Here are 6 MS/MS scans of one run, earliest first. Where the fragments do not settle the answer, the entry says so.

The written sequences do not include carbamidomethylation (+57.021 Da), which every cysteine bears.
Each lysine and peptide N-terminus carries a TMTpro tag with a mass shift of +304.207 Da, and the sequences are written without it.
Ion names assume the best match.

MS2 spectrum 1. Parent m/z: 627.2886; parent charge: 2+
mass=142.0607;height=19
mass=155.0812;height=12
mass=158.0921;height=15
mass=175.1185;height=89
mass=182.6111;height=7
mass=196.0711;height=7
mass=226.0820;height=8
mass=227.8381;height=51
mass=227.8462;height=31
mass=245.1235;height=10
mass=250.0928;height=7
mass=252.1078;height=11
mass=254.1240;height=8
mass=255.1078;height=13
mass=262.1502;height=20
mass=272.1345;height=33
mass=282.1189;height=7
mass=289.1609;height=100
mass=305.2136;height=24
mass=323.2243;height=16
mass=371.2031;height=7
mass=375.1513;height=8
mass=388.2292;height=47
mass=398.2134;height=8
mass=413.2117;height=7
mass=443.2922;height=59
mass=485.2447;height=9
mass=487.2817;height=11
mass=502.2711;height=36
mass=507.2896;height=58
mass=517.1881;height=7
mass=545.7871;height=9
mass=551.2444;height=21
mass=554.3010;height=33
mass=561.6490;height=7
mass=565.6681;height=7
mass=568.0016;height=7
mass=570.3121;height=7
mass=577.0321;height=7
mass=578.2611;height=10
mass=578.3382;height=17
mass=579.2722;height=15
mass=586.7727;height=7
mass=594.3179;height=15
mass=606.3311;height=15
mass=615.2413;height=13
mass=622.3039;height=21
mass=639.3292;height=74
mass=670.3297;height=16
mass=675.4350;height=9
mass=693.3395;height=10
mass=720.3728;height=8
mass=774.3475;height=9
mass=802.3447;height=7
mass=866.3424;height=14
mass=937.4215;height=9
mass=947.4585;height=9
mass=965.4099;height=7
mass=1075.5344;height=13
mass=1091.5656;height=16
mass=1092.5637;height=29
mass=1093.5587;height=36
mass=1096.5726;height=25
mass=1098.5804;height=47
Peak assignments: none
Interpretation: unidentified

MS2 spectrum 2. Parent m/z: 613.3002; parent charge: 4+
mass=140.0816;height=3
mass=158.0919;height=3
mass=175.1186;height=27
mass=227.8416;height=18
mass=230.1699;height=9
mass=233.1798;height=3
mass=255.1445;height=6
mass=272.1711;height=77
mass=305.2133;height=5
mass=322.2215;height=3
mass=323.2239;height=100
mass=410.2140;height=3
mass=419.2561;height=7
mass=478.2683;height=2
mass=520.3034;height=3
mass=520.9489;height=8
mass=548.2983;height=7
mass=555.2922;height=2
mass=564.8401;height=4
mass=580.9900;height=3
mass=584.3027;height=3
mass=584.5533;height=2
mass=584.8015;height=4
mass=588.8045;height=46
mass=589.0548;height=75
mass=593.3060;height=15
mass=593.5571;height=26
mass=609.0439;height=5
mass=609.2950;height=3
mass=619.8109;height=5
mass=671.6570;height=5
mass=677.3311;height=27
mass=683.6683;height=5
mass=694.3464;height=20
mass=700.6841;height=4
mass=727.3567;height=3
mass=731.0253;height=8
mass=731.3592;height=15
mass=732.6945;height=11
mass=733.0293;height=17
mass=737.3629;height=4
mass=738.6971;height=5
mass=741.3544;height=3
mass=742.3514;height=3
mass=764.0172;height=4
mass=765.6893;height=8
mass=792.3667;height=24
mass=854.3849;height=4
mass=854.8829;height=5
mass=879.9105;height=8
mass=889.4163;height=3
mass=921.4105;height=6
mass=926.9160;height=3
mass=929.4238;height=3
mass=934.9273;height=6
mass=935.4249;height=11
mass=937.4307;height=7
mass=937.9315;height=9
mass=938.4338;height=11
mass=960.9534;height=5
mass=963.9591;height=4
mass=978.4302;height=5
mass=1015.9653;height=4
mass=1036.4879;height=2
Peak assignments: none
Interpretation: no peptide assigned

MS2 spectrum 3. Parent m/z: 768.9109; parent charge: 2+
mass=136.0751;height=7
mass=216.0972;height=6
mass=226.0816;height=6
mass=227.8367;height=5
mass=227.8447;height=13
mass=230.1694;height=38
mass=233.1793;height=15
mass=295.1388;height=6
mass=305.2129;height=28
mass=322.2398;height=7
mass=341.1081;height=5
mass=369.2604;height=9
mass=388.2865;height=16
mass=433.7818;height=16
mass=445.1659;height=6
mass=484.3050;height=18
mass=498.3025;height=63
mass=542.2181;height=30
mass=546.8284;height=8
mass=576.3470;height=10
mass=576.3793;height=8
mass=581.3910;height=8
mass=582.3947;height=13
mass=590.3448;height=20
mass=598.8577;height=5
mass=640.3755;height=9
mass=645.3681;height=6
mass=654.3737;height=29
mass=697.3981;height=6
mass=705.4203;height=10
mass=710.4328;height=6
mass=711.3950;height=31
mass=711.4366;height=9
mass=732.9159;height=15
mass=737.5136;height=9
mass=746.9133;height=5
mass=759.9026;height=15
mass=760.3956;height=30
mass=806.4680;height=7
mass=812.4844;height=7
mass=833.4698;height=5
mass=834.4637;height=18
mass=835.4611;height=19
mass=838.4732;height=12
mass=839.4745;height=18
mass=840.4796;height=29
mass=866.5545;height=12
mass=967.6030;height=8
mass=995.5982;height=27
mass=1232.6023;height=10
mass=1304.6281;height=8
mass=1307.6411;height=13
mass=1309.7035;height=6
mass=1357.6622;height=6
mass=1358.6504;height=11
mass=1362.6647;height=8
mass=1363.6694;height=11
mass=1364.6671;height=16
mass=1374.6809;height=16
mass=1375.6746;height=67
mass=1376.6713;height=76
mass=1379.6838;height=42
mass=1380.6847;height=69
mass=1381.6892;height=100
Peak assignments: none
Interpretation: no peptide assigned

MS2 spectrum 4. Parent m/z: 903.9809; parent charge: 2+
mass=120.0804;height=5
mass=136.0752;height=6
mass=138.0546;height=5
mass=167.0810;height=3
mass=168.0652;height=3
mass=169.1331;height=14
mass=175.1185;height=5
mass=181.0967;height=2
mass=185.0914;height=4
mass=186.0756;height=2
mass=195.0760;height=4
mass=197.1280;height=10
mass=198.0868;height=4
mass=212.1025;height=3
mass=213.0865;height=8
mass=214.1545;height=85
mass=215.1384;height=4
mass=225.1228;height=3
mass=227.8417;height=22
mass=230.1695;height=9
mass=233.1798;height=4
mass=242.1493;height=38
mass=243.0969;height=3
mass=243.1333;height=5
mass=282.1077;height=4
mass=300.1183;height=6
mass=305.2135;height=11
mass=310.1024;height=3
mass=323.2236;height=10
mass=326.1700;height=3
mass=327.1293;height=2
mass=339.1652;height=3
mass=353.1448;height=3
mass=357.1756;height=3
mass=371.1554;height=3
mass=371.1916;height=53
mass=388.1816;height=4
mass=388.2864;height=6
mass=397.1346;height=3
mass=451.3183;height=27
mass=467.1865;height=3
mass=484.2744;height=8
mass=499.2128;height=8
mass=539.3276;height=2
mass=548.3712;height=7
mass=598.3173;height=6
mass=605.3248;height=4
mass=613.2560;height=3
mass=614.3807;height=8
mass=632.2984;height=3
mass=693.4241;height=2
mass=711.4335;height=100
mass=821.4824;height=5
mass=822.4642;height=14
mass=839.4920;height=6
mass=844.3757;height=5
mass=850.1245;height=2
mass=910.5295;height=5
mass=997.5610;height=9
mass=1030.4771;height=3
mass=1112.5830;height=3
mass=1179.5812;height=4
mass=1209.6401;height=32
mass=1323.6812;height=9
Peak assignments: none
Interpretation: not identified

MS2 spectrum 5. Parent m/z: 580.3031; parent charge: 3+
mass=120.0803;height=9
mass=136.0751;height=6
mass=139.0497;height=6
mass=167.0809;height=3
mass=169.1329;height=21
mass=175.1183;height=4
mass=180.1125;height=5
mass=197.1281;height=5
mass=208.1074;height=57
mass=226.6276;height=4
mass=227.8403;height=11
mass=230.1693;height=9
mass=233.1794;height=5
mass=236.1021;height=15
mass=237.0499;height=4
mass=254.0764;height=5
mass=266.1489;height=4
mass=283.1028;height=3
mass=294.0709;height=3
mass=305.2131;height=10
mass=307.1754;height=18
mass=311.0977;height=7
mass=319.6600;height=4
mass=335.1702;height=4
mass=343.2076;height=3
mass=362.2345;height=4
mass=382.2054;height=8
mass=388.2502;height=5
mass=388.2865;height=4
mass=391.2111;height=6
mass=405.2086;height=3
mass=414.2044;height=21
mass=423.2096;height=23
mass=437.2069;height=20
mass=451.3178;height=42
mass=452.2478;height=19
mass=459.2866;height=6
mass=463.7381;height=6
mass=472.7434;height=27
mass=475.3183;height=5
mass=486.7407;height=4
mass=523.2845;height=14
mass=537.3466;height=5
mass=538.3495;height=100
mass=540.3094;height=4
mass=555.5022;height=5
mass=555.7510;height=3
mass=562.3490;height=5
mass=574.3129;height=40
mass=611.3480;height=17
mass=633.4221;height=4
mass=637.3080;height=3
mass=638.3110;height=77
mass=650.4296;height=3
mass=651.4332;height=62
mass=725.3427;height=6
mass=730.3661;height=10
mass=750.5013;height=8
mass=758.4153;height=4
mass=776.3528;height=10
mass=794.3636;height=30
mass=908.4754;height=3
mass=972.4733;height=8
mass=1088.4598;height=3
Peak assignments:
175.1183 y1
266.1489 y4^2
452.2478 b1
523.2845 b2
638.3110 b3
725.3427 b4
414.2044 y3-H2O
459.2866 b2-CH4SO
574.3129 b3-CH4SO
305.2131 cleaved tag
Interpretation: M(ox)ADSELQLVEQR
Reliability: less likely, 30%

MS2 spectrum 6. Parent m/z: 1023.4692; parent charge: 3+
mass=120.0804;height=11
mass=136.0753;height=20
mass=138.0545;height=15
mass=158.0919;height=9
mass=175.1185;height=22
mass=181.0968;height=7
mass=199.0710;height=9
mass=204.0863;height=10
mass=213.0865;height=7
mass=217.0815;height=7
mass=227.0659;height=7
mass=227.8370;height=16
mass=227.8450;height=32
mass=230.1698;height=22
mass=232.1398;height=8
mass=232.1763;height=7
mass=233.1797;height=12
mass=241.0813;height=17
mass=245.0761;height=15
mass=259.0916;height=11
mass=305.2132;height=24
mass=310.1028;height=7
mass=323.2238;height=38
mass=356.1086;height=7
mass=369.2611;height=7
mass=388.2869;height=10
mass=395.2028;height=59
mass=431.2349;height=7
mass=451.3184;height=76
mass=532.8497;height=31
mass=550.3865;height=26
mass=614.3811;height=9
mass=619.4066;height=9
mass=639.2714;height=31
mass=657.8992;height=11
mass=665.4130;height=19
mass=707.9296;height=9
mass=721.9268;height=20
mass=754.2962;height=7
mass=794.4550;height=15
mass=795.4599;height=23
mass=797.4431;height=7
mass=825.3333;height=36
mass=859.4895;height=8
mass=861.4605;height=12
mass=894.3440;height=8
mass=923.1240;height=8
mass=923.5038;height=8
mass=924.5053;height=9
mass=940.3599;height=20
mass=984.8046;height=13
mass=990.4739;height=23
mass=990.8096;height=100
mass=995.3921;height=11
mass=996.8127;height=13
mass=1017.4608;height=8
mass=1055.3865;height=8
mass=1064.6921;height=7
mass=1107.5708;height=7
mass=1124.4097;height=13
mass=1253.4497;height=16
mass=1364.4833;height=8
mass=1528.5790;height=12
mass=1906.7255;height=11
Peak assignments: none
Interpretation: no peptide assigned

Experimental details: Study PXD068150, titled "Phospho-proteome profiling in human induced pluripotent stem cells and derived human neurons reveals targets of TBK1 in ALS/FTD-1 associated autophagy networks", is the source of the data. Taxonomy: Homo sapiens. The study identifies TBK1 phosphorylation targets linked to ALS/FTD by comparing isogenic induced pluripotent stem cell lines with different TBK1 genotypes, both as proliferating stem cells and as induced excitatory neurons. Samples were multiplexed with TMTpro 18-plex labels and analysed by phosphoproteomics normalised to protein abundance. Sample conditions: method: TMTpro 18-plex, Orbitrap HCD MS2. Cleavage enzyme: trypsin. Frag. method: HCD.